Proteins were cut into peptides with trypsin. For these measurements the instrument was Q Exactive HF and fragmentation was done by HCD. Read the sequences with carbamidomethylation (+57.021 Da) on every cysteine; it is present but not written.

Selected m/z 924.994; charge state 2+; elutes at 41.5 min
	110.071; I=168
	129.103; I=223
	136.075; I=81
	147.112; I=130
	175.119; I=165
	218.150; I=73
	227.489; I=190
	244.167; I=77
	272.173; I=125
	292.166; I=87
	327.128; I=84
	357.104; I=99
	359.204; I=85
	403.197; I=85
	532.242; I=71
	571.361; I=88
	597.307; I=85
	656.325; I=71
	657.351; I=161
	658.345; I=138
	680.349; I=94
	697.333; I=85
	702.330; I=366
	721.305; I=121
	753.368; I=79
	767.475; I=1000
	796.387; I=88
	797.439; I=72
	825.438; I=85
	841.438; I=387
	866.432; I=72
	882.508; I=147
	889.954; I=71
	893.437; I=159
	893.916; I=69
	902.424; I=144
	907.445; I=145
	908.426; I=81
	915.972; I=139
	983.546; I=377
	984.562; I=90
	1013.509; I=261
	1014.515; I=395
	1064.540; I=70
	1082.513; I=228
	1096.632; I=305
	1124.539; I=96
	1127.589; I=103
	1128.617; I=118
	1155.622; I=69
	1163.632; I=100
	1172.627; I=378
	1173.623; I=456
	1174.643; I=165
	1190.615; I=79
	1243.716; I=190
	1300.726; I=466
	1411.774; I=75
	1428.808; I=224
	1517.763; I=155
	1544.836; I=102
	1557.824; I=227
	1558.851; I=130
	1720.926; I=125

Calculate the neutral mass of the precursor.
The m/z less the proton mass (1.00728), all multiplied by 2, is 1847.973 Da.

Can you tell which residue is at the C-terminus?
Arginine, symbol R.

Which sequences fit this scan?
KYEQGFITDPVVLSPR
Certainty: 0.99

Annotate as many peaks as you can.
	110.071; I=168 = ?
	129.103; I=223 = ?
	136.075; I=81 = imm(Y)
	147.112; I=130 = ?
	175.119; I=165 = y1+
	218.150; I=73 = ?
	227.489; I=190 = ?
	244.167; I=77 = ?
	272.173; I=125 = y2+
	292.166; I=87 = b2+
	327.128; I=84 = ?
	357.104; I=99 = ?
	359.204; I=85 = y3+
	403.197; I=85 = b3-H2O+
	532.242; I=71 = b4-NH3+
	571.361; I=88 = y5+
	597.307; I=85 = ?
	656.325; I=71 = ?
	657.351; I=161 = ?
	658.345; I=138 = ?
	680.349; I=94 = b12-H2O++
	697.333; I=85 = ?
	702.330; I=366 = ?
	721.305; I=121 = ?
	753.368; I=79 = b6+
	767.475; I=1000 = y7+
	796.387; I=88 = ?
	797.439; I=72 = ?
	825.438; I=85 = ?
	841.438; I=387 = ?
	866.432; I=72 = b7+
	882.508; I=147 = y8+
	889.954; I=71 = ?
	893.437; I=159 = ?
	893.916; I=69 = ?
	902.424; I=144 = ?
	907.445; I=145 = ?
	908.426; I=81 = ?
	915.972; I=139 = ?
	983.546; I=377 = y9+
	984.562; I=90 = ?
	1013.509; I=261 = ?
	1014.515; I=395 = ?
	1064.540; I=70 = ?
	1082.513; I=228 = b9+
	1096.632; I=305 = y10+
	1124.539; I=96 = ?
	1127.589; I=103 = ?
	1128.617; I=118 = ?
	1155.622; I=69 = ?
	1163.632; I=100 = ?
	1172.627; I=378 = ?
	1173.623; I=456 = ?
	1174.643; I=165 = ?
	1190.615; I=79 = ?
	1243.716; I=190 = y11+
	1300.726; I=466 = y12+
	1411.774; I=75 = y13-NH3+
	1428.808; I=224 = y13+
	1517.763; I=155 = ?
	1544.836; I=102 = ?
	1557.824; I=227 = y14+
	1558.851; I=130 = ?
	1720.926; I=125 = ?

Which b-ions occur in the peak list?
b2, b6, b7 and b9.

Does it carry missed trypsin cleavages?
Cleavage was missed after K1, for a total of 1.

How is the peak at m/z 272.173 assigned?
The ion observed at m/z 272.173 is y2+. It represents the last 2 residues (PR), charge 1+.

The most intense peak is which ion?
At m/z 767.475: y7+, corresponding to the last 7 residues (PVVLSPR), charge 1+.